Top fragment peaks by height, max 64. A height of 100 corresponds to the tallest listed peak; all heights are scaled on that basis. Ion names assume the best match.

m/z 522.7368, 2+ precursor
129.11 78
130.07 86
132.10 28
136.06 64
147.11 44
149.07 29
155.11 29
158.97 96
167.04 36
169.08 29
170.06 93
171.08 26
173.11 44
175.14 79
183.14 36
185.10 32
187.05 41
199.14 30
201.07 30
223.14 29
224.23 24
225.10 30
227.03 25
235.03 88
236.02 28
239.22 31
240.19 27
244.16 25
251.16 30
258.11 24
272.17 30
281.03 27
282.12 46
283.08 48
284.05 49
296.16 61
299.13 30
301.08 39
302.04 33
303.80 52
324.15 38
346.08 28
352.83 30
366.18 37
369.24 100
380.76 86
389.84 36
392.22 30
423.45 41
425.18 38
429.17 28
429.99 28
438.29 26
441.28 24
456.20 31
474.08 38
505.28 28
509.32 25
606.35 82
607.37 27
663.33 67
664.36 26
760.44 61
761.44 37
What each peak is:
- y3, 369.24
- y6-98, 606.35
- y1, 175.14
- y7-98, 663.33
- y8-98, 760.44
- b2, 284.05
- parent-98^2, 474.08
- y6^2, 352.83
- y2, 272.17
- b4 or y4-98, 438.29
- y7-98 isotope, 664.36
- b5 or y5-98, 509.32
Shortlist:
- WPGPAS(ph)PPR: 99%
Molecular formula: C45H66N13O14P | Theoretical neutral mass: 1043.4590 Da | Precursor error: +0.1 ppm | Species: Mus musculus | Measured neutral mass: 1043.459 Da | Order taken from the database: W1-P2, P4-S6

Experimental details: The sample was sourced from Mus musculus. Spectrometer: Orbitrap Fusion Lumos. Low-resolution MS/MS; allow 0.5 m/z on fragment masses.